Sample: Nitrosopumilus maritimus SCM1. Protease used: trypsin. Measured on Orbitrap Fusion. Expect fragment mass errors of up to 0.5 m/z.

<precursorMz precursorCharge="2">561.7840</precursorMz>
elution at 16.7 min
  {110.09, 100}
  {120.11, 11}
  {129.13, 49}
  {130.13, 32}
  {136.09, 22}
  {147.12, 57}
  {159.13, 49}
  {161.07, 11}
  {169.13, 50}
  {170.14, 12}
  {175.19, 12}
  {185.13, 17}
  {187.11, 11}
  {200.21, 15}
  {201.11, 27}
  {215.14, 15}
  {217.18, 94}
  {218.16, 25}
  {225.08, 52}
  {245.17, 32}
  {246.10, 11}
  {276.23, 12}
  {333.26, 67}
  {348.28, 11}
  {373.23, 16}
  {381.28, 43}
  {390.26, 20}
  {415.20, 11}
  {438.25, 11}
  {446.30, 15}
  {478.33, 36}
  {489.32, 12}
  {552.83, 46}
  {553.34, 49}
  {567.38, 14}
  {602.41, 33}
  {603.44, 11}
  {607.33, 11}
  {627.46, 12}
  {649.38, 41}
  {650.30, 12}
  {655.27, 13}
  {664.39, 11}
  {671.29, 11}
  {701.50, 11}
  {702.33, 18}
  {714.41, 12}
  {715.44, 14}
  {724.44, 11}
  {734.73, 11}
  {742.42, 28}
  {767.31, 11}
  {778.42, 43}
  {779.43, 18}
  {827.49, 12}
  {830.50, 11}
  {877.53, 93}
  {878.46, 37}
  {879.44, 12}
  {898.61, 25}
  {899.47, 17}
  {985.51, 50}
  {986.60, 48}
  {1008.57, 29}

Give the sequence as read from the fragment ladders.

The precursor appears at m/z 561.7840 with charge 2+; its neutral mass is 1121.553 Da.

y ladder as read from the C-terminus, with water plus a proton (19.018) as the base:
y1 147.12: +128.10 = K/Q
y2 218.16: +71.04 = A
y3 381.28: +163.12 = Y
y 567.38: +186.10 = a gap consistent with W, or A + D, or E + G, or S + V
y 714.41: +147.03 = F
y 827.49: +113.08 = L/I
y 898.61: +71.12 = A
y 985.51: +86.90 = S
From the final y ion to the full peptide (MH+): 137.05 = H

Start at 1.007 (a proton) and follow the b series from the N-terminus:
b2 225.08: +224.07 = a gap consistent with H + S
b 627.46: +402.38 = an unassigned stretch
b 742.42: +114.96 = D
Taking water and the last b ion from MH+ leaves 362.13 = an unassigned stretch

Between the cleavages of b 627.46 and y 567.38, by the precursor mass: 71.27 = A

The peptide that matches is HSALFADYAK, with a calculated mass of 1121.551 Da. The ladders do not distinguish L from I or K from Q.

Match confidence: 0.99
Fragment assignments: imm. F = 120.11, y1-H2O = 129.13, imm. Y = 136.09, y1 = 147.12, y2-H2O = 200.21, y2-NH3 = 201.11, y2 = 218.16, b2 = 225.08, y3 = 381.28, parent-H2O++ = 552.83, y5 = 567.38, b6 = 627.46, y6 = 714.41, b7-H2O = 724.44, b7 = 742.42, y7 = 827.49, y8 = 898.61, y8 iso1 = 899.47, y9 = 985.51